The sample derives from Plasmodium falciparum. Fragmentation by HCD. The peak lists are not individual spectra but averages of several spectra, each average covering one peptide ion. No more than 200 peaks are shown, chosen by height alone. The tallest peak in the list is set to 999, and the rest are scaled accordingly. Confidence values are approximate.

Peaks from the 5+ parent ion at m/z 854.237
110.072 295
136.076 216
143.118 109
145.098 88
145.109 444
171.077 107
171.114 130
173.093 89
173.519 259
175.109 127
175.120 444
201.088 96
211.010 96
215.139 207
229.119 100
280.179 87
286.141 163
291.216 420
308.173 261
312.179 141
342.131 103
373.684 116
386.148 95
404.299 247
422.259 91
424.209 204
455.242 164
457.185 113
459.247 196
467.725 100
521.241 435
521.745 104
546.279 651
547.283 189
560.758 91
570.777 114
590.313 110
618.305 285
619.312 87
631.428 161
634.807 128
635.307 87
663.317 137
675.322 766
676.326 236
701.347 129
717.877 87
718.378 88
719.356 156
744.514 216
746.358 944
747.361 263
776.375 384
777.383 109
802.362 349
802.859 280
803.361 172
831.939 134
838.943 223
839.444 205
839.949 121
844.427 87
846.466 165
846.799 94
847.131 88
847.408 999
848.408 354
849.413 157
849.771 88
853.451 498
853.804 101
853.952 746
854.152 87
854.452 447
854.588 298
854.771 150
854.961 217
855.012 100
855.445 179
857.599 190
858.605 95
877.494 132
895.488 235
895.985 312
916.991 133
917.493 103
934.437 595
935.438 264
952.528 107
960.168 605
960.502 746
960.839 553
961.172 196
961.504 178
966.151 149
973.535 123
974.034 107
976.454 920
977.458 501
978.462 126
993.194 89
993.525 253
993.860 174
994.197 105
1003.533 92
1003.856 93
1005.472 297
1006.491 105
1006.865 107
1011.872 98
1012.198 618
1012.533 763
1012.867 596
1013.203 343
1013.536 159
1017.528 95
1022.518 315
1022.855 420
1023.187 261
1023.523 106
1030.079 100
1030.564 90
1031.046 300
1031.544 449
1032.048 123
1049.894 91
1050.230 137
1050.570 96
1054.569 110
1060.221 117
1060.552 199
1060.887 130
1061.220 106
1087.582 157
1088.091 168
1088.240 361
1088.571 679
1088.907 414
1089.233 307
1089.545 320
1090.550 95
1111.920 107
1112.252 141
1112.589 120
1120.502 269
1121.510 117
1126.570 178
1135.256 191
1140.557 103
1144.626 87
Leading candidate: [iTRAQ4plex]-YFYTGAEILGLIDEK[iTRAQ4plex]HRELPEDVGLDASTAESFHR [near certain, 99%]
Modifications: an iTRAQ 4-plex tag on the N-terminus and an iTRAQ 4-plex tag on K15; Formula: C186[13C]6H292N48[15N]2O60; Theoretical neutral mass: 4266.1477 Da; Backbone bonds with an ion: 23 of 34; Order not fixed by the main ion series: G10-L19, P20-D22
What each peak is: imm(H) at 110.072, imm(Y) at 136.076, int. LG-28 at 143.118, int. TA-28 at 145.098, cleaved tag at 145.109, int. LG at 171.114, int. TA at 173.093, y1 at 175.120, int. AE at 201.088, int. ID at 229.119, a1 at 280.179, int. GLD at 286.141, b1 at 308.173, y2 at 312.179, int. PED at 342.131, y6^2+ at 373.684, y7^2+ at 424.209, b2 at 455.242, y3 at 459.247, y8^2+ at 467.725, y4 at 546.279, y4 iso1 at 547.283, y10^2+ at 560.758, a3 at 590.313, b3 at 618.305, b3 iso1 at 619.312, y5 at 675.322, y5 iso1 at 676.326, b4-18 at 701.347, b4 at 719.356, y6 at 746.358, y6 iso1 at 747.361, b5 at 776.375, b5 iso1 at 777.383, b19^3+ at 846.466, b19^3+ iso1 at 846.799, b19^3+ iso2 at 847.131, b6 at 847.408, b6 iso1 at 848.408, b6 iso2 at 849.413, y8 at 934.437, y8 iso1 at 935.438, b22^3+ at 960.168, b22^3+ iso1 at 960.502, b22^3+ iso2 at 960.839, b22^3+ iso3 at 961.172, b7 at 976.454, b7 iso1 at 977.458, b7 iso2 at 978.462, b23^3+ at 993.194, b23^3+ iso1 at 993.525, b23^3+ iso2 at 993.860, b23^3+ iso3 at 994.197, y9 at 1005.472, y9 iso1 at 1006.491, b24^3+ at 1012.198, b24^3+ iso1 at 1012.533, b24^3+ iso2 at 1012.867, b24^3+ iso3 at 1013.203, y26^3+ at 1022.518, y26^3+ iso1 at 1022.855, y26^3+ iso2 at 1023.187, y26^3+ iso3 at 1023.523, b25^3+ at 1049.894, b25^3+ iso1 at 1050.230, b25^3+ iso2 at 1050.570, y27^3+ at 1060.221, y27^3+ iso1 at 1060.552, y27^3+ iso2 at 1060.887, y27^3+ iso3 at 1061.220, b26^3+ at 1088.240, b26^3+ iso1 at 1088.571, b26^3+ iso2 at 1088.907, b26^3+ iso3 at 1089.233, b8 at 1089.545, b8 iso1 at 1090.550, b27^3+ at 1111.920, b27^3+ iso1 at 1112.252, b27^3+ iso2 at 1112.589, y10 at 1120.502, y10 iso1 at 1121.510